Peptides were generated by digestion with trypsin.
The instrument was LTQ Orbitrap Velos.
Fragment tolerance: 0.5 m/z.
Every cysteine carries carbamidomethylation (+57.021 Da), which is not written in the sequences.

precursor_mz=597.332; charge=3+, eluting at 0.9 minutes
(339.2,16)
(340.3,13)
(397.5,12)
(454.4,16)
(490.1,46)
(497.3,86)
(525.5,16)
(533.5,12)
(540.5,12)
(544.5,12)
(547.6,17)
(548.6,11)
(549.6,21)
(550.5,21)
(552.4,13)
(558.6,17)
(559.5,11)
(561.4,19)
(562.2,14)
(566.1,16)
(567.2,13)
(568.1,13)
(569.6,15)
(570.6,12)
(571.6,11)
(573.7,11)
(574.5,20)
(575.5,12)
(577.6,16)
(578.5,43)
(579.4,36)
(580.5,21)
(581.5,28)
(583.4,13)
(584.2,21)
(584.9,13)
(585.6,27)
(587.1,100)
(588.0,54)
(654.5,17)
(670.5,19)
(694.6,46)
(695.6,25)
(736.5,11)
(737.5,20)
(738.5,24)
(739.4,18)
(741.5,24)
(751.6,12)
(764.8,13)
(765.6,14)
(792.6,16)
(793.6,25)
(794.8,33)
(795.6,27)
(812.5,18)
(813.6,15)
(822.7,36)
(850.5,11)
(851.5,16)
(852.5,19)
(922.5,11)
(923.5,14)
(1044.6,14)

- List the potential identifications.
  LRPDVIVNAAAHTAVDK [high, 85%]; alternatively IRPDVIVNAAAHTAVDK [very low, 15%]
The I/L forms fit the peaks equally well.

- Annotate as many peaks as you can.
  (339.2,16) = unassigned
(340.3,13) = unassigned
(397.5,12) = b7++
(454.4,16) = b8++ or a4
(490.1,46) = b9++
(497.3,86) = unassigned
(525.5,16) = b10++
(533.5,12) = y5
(540.5,12) = unassigned
(544.5,12) = unassigned
(547.6,17) = unassigned
(548.6,11) = unassigned
(549.6,21) = unassigned
(550.5,21) = unassigned
(552.4,13) = unassigned
(558.6,17) = unassigned
(559.5,11) = unassigned
(561.4,19) = unassigned
(562.2,14) = unassigned
(566.1,16) = unassigned
(567.2,13) = unassigned
(568.1,13) = unassigned
(569.6,15) = unassigned
(570.6,12) = unassigned
(571.6,11) = unassigned
(573.7,11) = unassigned
(574.5,20) = unassigned
(575.5,12) = unassigned
(577.6,16) = unassigned
(578.5,43) = unassigned
(579.4,36) = unassigned
(580.5,21) = unassigned
(581.5,28) = b5
(583.4,13) = unassigned
(584.2,21) = unassigned
(584.9,13) = unassigned
(585.6,27) = unassigned
(587.1,100) = unassigned
(588.0,54) = unassigned
(654.5,17) = unassigned
(670.5,19) = y6
(694.6,46) = b6
(695.6,25) = b6 isotope
(736.5,11) = unassigned
(737.5,20) = unassigned
(738.5,24) = unassigned
(739.4,18) = unassigned
(741.5,24) = y7
(751.6,12) = unassigned
(764.8,13) = unassigned
(765.6,14) = unassigned
(792.6,16) = unassigned
(793.6,25) = b7
(794.8,33) = unassigned
(795.6,27) = unassigned
(812.5,18) = y8
(813.6,15) = unassigned
(822.7,36) = b16++
(850.5,11) = unassigned
(851.5,16) = unassigned
(852.5,19) = unassigned
(922.5,11) = unassigned
(923.5,14) = unassigned
(1044.6,14) = unassigned